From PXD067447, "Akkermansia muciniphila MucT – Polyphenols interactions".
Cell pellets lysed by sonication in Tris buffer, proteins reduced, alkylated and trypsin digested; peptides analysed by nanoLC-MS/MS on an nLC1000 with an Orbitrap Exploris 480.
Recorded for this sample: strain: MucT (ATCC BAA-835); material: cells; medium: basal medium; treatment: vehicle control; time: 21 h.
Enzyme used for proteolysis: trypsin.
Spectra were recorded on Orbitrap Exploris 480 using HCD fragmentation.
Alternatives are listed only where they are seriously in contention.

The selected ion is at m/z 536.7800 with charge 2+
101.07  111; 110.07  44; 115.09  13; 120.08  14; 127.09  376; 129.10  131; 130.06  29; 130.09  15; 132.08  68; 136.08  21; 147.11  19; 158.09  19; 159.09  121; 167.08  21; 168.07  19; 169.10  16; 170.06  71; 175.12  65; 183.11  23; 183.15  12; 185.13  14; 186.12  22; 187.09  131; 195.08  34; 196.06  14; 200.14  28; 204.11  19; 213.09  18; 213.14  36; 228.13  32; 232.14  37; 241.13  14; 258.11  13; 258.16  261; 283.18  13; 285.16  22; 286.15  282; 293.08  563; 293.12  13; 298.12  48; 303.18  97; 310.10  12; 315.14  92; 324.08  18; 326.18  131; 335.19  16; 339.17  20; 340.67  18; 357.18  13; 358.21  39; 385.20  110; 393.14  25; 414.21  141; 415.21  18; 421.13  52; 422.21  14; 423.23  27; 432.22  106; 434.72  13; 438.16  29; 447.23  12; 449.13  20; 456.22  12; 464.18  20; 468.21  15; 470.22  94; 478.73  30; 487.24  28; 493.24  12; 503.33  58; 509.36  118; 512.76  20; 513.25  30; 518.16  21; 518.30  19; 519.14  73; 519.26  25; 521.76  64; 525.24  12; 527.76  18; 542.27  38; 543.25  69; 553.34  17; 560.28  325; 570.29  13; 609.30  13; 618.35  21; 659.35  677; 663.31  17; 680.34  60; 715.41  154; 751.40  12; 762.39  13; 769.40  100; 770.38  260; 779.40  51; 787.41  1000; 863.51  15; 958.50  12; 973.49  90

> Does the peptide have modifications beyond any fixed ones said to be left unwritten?
No, nothing to report.

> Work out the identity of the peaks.
* 175.12 = y1 +R
* 232.14 = y2 +G
* 303.18 = y3 +A
* 432.22 = y4 +E
* 560.28 = y5 +Q
* 659.35 = y6 +V
* 787.41 = y7 +Q
* 973.49 = y8 +W
* 487.24 = y8²⁺
* 286.15 = b2 +VW
* 414.21 = b3 +Q
* 770.38 = b6 +VQE
* 158.09 = y1-NH3
* 542.27 = y5-H2O
* 543.25 = y5-NH3
* 769.40 = y7-H2O
* 385.20 = y7-H2O²⁺
* 478.73 = y8-NH3²⁺
* 258.16 = a2
* 200.14 = internal QV-CO
* 228.13 = internal QV
* 258.11 = internal QE
* 315.14 = internal WQ
* 339.17 = internal VQE-H2O
* 357.18 = internal VQE
* 101.07 = imm Q
* 159.09 = imm W

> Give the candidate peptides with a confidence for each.
- VWQVQEAGR: 0.99